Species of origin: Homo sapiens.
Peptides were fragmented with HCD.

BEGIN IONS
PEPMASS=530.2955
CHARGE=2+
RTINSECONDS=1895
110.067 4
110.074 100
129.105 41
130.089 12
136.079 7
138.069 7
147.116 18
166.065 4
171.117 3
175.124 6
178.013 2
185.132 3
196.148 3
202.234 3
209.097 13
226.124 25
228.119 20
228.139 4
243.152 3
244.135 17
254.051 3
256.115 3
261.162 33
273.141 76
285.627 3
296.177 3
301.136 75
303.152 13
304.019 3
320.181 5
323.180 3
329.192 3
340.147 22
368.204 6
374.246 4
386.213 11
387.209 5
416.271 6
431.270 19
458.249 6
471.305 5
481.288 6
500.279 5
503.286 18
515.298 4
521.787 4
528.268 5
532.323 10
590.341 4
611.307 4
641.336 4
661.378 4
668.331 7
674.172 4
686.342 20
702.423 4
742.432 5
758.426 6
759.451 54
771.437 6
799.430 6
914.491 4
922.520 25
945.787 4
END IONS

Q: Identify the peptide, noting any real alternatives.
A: HYARTKQR (confidence 0.95)

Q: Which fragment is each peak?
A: {"431.270": "y_3", "532.323": "y_4", "759.451": "y_6", "922.520": "y_7", "528.268": "b_4", "515.298": "y_4-17", "742.432": "y_6-17", "611.307": "b_5-18", "521.787": "prec-17^2+", "329.192": "int(ART)", "110.074": "H immonium", "136.079": "Y immonium"}

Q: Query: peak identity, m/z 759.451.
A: Assignment for m/z 759.451: y_6, i.e. the last 6 residues (ARTKQR), charge 1+.

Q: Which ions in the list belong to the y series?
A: y3, y4, y6 and y7.

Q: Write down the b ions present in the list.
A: b4.